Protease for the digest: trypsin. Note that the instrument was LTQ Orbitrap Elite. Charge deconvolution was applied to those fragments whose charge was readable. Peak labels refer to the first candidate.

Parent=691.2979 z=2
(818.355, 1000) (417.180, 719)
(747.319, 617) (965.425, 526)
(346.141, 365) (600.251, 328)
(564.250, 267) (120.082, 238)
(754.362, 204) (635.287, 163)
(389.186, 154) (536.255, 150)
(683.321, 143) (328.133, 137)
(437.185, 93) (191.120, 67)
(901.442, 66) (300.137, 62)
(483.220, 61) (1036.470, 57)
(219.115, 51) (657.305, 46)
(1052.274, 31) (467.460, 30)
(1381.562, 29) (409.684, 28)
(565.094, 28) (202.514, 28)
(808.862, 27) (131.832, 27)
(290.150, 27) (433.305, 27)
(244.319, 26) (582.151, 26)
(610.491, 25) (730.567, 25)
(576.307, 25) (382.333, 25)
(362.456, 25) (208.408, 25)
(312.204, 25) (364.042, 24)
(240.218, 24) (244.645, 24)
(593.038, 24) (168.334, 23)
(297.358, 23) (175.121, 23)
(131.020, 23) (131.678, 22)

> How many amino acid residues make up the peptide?
11 residues.

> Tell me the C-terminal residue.
Arginine (R)

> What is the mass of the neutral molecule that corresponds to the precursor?
Taking the proton mass 1.00728 off the m/z and then multiplying by 2 gives 1380.581 Da.

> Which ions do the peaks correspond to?
175.121 [y1 +R], 290.150 [y2 +D], 437.185 [y3 +M(+15.99)], 600.251 [y4 +Y], 747.319 [y5 +F], 818.355 [y6 +A], 409.684 [y6²⁺], 965.425 [y7 +F], 483.220 [y7²⁺], 1036.470 [y8 +A], 346.141 [b3 +(-17.03)-QSF], 417.180 [b4 +A], 564.250 [b5 +F], 635.287 [b6 +A], 683.321 [y5-CH4SO], 754.362 [y6-CH4SO], 328.133 [b3-H2O], 389.186 [a4], 536.255 [a5], 191.120 [int(FA-CO)], 219.115 [int(FA)], 120.082 [F immonium]

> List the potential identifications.
(-17.03)-QSFAFAFYM(+15.99)DR
Est. probability: 0.99

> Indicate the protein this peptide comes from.
Elongation factor 1 alpha-like protein (C1K9U9), residues 43 to 53.